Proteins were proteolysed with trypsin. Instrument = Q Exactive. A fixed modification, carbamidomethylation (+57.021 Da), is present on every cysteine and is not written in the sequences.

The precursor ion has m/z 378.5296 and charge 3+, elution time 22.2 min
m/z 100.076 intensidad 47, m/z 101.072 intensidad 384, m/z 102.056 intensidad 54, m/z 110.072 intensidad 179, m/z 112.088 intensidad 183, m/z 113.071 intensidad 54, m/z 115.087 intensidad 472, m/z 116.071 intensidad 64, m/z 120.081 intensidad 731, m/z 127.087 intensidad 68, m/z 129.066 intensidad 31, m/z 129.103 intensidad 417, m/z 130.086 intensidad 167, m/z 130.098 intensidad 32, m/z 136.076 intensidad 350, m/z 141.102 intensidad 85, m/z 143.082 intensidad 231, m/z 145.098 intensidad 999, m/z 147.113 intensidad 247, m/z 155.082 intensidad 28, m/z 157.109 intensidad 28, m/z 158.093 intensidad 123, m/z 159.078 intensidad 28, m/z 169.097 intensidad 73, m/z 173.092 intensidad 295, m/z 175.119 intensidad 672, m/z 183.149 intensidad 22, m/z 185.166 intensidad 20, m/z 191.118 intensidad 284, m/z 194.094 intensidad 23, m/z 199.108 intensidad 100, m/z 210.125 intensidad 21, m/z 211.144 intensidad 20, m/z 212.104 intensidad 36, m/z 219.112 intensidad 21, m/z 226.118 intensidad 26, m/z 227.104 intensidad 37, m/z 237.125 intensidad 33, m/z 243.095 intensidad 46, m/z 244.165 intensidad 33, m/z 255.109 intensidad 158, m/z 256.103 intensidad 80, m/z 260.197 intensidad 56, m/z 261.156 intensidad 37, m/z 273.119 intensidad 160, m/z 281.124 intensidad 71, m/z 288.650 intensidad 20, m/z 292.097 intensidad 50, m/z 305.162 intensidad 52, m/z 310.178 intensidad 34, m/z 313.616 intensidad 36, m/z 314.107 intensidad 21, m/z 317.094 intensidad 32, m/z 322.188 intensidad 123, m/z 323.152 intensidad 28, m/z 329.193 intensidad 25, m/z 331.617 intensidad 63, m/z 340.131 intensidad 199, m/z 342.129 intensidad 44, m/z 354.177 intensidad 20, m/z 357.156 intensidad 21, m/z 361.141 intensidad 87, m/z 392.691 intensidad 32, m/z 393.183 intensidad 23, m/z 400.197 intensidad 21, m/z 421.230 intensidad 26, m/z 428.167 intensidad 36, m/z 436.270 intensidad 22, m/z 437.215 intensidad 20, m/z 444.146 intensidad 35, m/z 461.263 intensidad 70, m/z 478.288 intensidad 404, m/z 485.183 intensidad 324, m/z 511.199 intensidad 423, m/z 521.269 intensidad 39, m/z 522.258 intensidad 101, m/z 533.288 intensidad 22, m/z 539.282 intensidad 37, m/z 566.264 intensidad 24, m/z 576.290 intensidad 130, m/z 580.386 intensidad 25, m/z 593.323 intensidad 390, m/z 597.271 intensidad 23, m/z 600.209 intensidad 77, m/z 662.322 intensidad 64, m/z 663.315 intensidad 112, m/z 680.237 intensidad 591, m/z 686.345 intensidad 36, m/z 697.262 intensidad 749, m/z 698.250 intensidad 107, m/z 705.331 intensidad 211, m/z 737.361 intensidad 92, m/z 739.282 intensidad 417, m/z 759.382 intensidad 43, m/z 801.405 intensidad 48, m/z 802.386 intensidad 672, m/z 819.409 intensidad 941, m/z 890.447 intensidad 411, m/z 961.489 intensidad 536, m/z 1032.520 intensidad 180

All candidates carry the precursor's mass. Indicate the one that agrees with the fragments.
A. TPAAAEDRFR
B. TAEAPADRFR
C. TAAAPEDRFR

Choice C (TAAAPEDRFR).

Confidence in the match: 99%
Assignments:
ion	m/z
y1	175.119
y2	322.188
y3	478.288
y4	593.323
y6	819.409
y7	890.447
y8	961.489
y9	1032.520
b2	173.092
y1-H2O	157.109
y1-NH3	158.093
y2-NH3	305.162
y3-NH3	461.263
y4-NH3	576.290
y4-NH3^2	288.650
y5-NH3	705.331
y6-H2O	801.405
y6-NH3	802.386
y7-NH3^2	437.215
b2-H2O	155.082
b3-H2O	226.118
a2	145.098
internal AA-CO	115.087
internal AP-CO	141.102
internal AA	143.082
internal AP	169.097
internal PE-CO	199.108
internal PE	227.104
internal PED	342.129
imm E	102.056
imm R-NH3	112.088
imm F	120.081